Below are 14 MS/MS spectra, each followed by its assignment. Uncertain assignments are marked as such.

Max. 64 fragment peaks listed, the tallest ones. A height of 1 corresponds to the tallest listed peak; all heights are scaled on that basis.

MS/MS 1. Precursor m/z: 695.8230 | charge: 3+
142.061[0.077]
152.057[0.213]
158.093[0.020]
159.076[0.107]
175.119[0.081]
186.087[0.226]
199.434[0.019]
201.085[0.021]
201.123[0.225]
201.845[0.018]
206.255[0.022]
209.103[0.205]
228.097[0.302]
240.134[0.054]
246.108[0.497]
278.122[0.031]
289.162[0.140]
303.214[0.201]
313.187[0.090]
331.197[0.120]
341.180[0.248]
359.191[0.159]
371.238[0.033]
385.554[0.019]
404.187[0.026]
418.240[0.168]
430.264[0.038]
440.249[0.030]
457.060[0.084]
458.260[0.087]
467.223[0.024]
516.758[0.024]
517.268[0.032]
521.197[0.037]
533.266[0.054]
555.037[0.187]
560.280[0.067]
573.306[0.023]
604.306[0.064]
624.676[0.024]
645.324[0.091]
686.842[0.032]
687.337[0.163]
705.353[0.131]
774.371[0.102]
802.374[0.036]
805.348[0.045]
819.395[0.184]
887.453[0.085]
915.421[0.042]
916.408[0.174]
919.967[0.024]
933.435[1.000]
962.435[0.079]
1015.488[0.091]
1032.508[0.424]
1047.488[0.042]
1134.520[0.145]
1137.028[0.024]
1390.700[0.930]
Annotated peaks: none made
ID: unknown

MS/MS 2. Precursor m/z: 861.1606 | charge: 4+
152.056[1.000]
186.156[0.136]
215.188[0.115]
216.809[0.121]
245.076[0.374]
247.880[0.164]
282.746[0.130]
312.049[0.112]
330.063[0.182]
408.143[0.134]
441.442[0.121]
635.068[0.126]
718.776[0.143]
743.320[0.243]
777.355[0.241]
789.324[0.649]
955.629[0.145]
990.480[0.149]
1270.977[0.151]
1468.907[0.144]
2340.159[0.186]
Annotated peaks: y(6) = 777.355, y(8) = 990.480, b(2) = 245.076, b(3) = 408.143
ID: DEYIGGAFLNC(cam)ITVPHQPLDPNNVDMQVER, tentative, 60%

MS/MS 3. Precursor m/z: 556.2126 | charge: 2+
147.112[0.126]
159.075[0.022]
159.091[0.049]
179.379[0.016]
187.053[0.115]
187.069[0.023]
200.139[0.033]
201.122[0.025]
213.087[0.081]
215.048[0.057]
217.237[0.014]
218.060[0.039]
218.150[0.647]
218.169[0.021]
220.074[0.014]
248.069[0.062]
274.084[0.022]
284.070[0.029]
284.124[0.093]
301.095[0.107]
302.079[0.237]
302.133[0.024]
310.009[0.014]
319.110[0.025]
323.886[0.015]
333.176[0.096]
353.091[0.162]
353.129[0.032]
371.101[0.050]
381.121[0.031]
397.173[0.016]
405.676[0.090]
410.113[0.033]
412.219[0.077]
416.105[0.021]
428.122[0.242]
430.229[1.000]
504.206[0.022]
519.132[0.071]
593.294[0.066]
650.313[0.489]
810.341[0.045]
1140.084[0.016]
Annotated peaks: none made
ID: not identified

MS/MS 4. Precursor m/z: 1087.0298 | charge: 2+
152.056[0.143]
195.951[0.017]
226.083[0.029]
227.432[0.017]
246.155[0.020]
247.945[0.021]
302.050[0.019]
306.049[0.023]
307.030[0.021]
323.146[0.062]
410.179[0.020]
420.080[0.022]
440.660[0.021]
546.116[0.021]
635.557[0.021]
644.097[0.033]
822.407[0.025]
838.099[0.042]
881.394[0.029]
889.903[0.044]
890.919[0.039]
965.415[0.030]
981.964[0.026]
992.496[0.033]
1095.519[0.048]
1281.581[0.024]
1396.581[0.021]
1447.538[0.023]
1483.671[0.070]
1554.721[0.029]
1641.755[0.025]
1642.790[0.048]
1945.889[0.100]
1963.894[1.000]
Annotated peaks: none made
ID: none found

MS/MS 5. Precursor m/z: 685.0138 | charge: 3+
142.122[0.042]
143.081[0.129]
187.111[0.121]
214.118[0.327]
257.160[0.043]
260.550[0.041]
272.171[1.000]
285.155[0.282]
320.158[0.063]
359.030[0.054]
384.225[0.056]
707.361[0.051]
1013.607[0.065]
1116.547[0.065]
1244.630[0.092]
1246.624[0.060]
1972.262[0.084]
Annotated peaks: y(2) = 272.171, y(3)(2+) = 187.111, b(2) = 214.118
ID: NVEIIMDDLKHEGSVTPR, doubtful, 30%

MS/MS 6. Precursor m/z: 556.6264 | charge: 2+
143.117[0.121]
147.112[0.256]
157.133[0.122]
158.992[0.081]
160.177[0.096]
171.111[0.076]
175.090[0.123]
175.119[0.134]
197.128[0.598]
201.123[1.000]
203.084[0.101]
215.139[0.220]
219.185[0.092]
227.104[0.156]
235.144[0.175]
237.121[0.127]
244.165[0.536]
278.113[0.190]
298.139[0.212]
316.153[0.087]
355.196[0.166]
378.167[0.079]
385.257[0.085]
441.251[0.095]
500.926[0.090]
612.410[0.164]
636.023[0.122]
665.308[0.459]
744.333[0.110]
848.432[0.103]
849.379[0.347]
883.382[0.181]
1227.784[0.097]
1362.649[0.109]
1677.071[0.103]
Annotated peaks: none made
ID: unidentified

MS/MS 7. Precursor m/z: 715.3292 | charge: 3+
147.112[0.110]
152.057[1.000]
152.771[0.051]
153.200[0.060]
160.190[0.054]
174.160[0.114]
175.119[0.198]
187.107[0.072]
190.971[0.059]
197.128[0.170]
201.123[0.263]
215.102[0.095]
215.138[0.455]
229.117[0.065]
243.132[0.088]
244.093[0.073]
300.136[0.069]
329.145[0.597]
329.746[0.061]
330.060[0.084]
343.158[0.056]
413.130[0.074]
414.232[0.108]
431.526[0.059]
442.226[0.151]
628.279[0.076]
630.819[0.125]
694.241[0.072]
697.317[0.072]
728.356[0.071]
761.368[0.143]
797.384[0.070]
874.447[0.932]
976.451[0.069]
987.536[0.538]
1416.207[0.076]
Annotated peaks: none made
ID: not identified

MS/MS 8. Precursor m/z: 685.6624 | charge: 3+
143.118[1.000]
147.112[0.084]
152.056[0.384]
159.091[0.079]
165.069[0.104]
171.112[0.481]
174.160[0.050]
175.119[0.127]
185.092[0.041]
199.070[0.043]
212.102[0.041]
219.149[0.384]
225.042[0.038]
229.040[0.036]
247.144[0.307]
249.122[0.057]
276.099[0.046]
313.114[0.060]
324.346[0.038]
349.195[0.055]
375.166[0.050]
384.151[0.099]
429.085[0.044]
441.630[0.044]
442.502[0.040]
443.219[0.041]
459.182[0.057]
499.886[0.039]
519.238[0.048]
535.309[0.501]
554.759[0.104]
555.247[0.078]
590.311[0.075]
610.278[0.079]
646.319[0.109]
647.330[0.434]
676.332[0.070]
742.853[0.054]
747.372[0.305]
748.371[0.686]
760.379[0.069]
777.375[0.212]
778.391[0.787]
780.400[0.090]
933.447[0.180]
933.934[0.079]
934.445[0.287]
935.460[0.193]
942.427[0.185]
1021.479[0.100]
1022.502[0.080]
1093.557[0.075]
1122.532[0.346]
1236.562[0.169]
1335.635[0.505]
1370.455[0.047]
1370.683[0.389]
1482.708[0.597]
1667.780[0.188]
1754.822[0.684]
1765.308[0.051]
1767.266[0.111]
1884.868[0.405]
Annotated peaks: none made
ID: no peptide assigned

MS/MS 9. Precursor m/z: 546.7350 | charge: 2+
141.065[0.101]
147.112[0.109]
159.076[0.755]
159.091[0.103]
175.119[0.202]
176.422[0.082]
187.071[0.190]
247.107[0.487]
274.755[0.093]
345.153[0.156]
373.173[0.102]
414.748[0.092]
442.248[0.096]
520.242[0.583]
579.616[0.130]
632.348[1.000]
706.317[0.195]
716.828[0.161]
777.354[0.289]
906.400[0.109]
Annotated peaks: none made
ID: unknown

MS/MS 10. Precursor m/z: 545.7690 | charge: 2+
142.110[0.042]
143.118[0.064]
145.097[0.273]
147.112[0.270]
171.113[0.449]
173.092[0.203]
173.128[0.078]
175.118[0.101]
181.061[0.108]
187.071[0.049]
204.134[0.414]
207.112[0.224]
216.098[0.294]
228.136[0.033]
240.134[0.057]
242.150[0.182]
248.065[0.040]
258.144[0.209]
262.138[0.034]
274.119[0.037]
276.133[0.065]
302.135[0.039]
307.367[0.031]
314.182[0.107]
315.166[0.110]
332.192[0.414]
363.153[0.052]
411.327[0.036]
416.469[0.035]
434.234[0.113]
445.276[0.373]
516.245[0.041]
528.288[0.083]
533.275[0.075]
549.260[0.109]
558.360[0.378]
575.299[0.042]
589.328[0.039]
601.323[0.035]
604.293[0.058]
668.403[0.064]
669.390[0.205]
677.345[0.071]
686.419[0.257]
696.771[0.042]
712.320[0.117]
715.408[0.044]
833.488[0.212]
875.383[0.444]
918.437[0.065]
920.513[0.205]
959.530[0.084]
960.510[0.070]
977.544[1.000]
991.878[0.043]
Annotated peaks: y(1) = 175.118, b(2) = 216.098, b(3) = 315.166, b(5) = 549.260, b(6) = 712.320
ID: NTVAYYGFR, doubtful, 30%

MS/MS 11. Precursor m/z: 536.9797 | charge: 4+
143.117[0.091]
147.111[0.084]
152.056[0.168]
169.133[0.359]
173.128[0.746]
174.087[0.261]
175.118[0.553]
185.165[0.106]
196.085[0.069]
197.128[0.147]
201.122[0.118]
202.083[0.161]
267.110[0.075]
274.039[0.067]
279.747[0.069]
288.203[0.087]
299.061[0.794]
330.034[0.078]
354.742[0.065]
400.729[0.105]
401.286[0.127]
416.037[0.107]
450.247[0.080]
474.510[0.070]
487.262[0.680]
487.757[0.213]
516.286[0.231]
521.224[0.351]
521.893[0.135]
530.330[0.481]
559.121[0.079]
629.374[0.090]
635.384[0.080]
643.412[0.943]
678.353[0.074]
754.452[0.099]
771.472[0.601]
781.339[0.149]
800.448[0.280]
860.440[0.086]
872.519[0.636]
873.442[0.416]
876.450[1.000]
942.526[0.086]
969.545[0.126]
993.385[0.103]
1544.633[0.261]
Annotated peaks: none made
ID: not identified

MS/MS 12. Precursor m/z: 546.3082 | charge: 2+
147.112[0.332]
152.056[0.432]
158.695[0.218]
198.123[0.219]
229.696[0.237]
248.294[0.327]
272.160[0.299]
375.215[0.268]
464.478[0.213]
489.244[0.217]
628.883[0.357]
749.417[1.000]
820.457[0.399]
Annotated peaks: y(1) = 147.112, y(7) = 749.417, y(7)(2+) = 375.215, y(8) = 820.457, b(3) = 272.160
ID: SAIAPIFSTGK, leaning, 80%

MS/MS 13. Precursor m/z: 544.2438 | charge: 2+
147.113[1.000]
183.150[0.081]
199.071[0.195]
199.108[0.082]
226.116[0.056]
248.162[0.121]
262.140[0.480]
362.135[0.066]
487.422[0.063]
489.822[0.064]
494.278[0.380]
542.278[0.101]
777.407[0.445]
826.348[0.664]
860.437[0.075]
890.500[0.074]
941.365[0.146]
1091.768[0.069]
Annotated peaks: none made
ID: no confident match

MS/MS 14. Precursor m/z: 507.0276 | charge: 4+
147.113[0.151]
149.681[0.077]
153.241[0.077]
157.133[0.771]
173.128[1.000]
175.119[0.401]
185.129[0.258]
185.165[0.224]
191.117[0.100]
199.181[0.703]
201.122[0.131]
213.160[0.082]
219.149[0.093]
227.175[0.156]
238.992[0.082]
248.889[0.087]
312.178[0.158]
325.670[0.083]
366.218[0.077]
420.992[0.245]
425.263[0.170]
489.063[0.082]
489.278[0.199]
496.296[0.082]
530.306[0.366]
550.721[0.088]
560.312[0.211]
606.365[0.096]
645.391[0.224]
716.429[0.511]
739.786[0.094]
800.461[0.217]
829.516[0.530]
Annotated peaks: none made
ID: no confident match

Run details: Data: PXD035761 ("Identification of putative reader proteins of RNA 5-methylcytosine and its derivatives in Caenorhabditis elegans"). Species sampled: Caenorhabditis elegans. The proteins were cleaved with trypsin. Data acquired on Q Exactive. These are deconvoluted peaks, so an ion of higher charge, the precursor included, can appear at its 1+ m/z.